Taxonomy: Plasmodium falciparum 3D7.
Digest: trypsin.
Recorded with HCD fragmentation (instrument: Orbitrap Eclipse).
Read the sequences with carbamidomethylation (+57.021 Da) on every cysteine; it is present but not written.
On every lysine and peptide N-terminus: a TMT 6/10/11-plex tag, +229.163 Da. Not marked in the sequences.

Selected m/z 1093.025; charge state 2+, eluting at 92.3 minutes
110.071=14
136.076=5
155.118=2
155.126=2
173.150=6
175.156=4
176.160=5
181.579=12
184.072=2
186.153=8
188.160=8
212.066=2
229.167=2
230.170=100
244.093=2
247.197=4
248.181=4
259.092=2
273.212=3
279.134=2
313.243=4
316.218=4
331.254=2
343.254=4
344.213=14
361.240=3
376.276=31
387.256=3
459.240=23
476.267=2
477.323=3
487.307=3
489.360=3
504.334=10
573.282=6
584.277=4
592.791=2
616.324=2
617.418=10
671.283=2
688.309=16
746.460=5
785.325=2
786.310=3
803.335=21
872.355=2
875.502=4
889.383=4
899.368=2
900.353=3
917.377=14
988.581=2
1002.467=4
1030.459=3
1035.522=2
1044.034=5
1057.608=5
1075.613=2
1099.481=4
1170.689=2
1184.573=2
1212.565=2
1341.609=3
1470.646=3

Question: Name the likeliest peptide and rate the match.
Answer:
1. NDNDDNIS[Phospho]LEELQK 0.99

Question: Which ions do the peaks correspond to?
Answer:
230.170 → intact tag
259.092 → EE internal
316.218 → a1
344.213 → b1
376.276 → y1
459.240 → b2
487.307 → y2-NH3
504.334 → y2
573.282 → b3
617.418 → y3
671.283 → b4-NH3
688.309 → b4
746.460 → y4
785.325 → b5-H2O
786.310 → b5-NH3
803.335 → b5
875.502 → y5
889.383 → a6
899.368 → b6-H2O
900.353 → b6-NH3
917.377 → b6
988.581 → y6
1002.467 → a7
1030.459 → b7
1044.034 → parent-H3PO4++
1057.608 → y7-H3PO4
1099.481 → b8-H3PO4
1170.689 → y8-H3PO4
1212.565 → b9-H3PO4
1341.609 → b10-H3PO4
1470.646 → b11-H3PO4

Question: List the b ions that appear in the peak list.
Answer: b1, b2, b3, b4, b5, b6 and b7.